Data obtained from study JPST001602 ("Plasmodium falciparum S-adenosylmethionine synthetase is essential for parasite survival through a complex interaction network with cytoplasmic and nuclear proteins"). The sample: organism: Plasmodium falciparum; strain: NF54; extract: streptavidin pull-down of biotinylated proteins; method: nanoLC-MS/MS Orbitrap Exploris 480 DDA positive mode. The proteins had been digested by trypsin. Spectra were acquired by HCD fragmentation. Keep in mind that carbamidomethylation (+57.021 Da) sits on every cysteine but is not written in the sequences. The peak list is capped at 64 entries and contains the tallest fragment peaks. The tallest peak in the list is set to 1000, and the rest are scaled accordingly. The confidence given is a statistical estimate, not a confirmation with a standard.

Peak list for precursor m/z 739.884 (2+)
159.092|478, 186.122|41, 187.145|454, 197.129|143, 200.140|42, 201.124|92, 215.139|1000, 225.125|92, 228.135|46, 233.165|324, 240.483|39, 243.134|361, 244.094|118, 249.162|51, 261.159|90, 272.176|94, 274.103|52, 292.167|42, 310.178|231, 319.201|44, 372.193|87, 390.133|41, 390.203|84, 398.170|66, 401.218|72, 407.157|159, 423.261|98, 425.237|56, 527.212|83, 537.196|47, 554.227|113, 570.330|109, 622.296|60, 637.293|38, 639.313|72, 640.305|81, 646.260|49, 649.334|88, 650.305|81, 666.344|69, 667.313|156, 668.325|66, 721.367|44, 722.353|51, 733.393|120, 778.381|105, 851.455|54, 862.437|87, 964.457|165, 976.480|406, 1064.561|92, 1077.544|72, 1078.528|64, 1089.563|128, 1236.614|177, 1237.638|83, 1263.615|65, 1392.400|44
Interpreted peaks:
310.178: y2
423.261: y3
570.330: y4
733.393: y5
862.437: y6
976.480: y7
1089.563: y8
243.134: b2
390.203: b3
292.167: y2-H2O
225.125: b2-H2O
372.193: b3-H2O
215.139: a2
200.140: int. IN-CO
228.135: int. IN
233.165: int. IF-CO
244.094: int. NE
261.159: int. IF
407.157: int. NEY
554.227: int. NEYF
Top hit: EIFINEYFIYK - confident
Mods: none; Chemical formula: C74H103N13O19; Explained intensity: 51%; Backbone bonds with an ion: 8 of 10; Precursor neutral mass: 1477.753 Da; Order not fixed by the main ion series: E1-I2, Y10-K11